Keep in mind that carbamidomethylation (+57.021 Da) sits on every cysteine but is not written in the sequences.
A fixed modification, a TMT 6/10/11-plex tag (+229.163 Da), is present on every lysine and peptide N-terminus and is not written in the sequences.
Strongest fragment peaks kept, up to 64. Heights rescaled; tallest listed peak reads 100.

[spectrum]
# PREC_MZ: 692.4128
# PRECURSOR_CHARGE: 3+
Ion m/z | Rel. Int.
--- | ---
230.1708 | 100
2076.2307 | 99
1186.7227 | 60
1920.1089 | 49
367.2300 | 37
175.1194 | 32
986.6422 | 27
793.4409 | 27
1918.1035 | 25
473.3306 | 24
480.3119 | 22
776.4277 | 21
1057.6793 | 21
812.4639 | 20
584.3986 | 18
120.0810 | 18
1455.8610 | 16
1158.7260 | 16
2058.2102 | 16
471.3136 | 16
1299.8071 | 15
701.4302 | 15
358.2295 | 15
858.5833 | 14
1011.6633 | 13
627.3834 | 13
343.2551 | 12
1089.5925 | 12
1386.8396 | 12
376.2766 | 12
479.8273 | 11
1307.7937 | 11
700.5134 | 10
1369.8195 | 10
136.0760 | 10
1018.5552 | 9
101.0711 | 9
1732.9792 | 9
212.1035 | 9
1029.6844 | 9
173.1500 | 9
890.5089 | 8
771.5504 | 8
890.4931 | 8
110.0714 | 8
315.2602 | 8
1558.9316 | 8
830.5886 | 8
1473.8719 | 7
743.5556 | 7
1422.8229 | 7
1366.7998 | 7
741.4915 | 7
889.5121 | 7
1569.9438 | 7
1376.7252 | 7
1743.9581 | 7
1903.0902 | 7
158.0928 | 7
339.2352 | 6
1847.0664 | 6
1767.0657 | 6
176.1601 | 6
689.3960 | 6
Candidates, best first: {"LKASQAEISSLQSVR": "high"}
Calculated monoisotopic mass: 2074.2152 Da | Error: +0.7 ppm | Backbone bonds with an ion: 11 of 14 | Protein match: Golgin subfamily A member 3 (GOLGA3, Q08378) | Taxon: Homo sapiens | Observed mass: 2074.217 Da | Residues the ladder does not order: L11-V14
Matched peaks: 175.1194 -> y1; 689.3960 -> y6; 776.4277 -> y7; 889.5121 -> y8; 1018.5552 -> y9; 1089.5925 -> y10; 1732.9792 -> y14; 343.2551 -> b1; 700.5134 -> b2; 771.5504 -> b3; 858.5833 -> b4; 986.6422 -> b5; 1057.6793 -> b6; 1186.7227 -> b7; 1299.8071 -> b8; 1386.8396 -> b9; 1473.8719 -> b10; 158.0928 -> y1-NH3; 1369.8195 -> b9-NH3; 1455.8610 -> b10-H2O; 315.2602 -> a1; 743.5556 -> a3; 830.5886 -> a4; 1029.6844 -> a6; 1158.7260 -> a7; 101.0711 -> immonium Q; 230.1708 -> intact tag

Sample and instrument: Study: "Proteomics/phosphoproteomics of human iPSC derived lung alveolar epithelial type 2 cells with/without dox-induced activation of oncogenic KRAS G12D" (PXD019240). The sample was sourced from Homo sapiens. The sample: strain: iPSC line with NKX2-1 GFP and SFTPC tdTomato reporters; material: iPSC-derived alveolar epithelial type 2 cells; genotype: doxycycline-inducible KRAS G12D in AAVS1; extract: whole proteome; tmt mix: doxycycline vs vehicle. Digestion was done with trypsin. What were the spectra measured on? Q Exactive HF-X. Where isotope peaks gave a fragment's charge, it was converted to its singly charged m/z.